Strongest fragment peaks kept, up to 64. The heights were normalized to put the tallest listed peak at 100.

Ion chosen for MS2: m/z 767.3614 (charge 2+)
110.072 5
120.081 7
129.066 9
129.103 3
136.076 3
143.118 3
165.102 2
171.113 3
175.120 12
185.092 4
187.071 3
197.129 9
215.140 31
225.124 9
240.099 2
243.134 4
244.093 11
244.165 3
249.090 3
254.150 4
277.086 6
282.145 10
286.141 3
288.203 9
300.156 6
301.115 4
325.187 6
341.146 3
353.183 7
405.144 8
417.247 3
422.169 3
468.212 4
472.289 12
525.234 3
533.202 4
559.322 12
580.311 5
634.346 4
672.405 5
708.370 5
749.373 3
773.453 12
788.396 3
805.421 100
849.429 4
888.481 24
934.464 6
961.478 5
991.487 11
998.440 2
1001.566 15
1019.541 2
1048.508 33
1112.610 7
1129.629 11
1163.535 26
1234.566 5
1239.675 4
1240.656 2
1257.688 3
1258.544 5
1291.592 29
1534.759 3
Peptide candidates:
  EIGADGGEPGAYELR	99%
Mods: none | Precursor error: -1.6 ppm | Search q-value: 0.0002 | Protein match: histidine kinase (rcsC, A0ABY3YXY5) | Taxon: Streptomyces rimosus | Stretches of unproven order: E1-I2, G10-A11
Annotated peaks:
110.072 5 unassigned
120.081 7 unassigned
129.066 9 int GA
129.103 3 unassigned
136.076 3 imm(Y)
143.118 3 int IG-CO
165.102 2 unassigned
171.113 3 int IG
175.120 12 y1
185.092 4 unassigned
187.071 3 int AD
197.129 9 unassigned
215.140 31 a2
225.124 9 b2-H2O
240.099 2 unassigned
243.134 4 b2
244.093 11 int GAD
244.165 3 unassigned
249.090 3 unassigned
254.150 4 unassigned
277.086 6 unassigned
282.145 10 b3-H2O
286.141 3 unassigned
288.203 9 y2
300.156 6 b3
301.115 4 int GADG
325.187 6 unassigned
341.146 3 int GGEP
353.183 7 b4-H2O
405.144 8 unassigned
417.247 3 y3
422.169 3 unassigned
468.212 4 b5-H2O
472.289 12 unassigned
525.234 3 b6-H2O
533.202 4 unassigned
559.322 12 unassigned
580.311 5 y4
634.346 4 unassigned
672.405 5 unassigned
708.370 5 y6
749.373 3 unassigned
773.453 12 unassigned
788.396 3 y7-NH3
805.421 100 y7
849.429 4 unassigned
888.481 24 unassigned
934.464 6 y8
961.478 5 unassigned
991.487 11 y9
998.440 2 unassigned
1001.566 15 unassigned
1019.541 2 unassigned
1048.508 33 y10
1112.610 7 unassigned
1129.629 11 unassigned
1163.535 26 y11
1234.566 5 y12
1239.675 4 unassigned
1240.656 2 unassigned
1257.688 3 unassigned
1258.544 5 unassigned
1291.592 29 y13
1534.759 3 unassigned

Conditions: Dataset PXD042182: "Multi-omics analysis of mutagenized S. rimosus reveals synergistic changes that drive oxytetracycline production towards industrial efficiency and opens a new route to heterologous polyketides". Organism of origin: Streptomyces rimosus subsp. rimosus. Experimental condition: material: cells. Cleavage enzyme: trypsin. Source instrument: Q Exactive HF. Note that fragments of known charge are reported as if singly charged.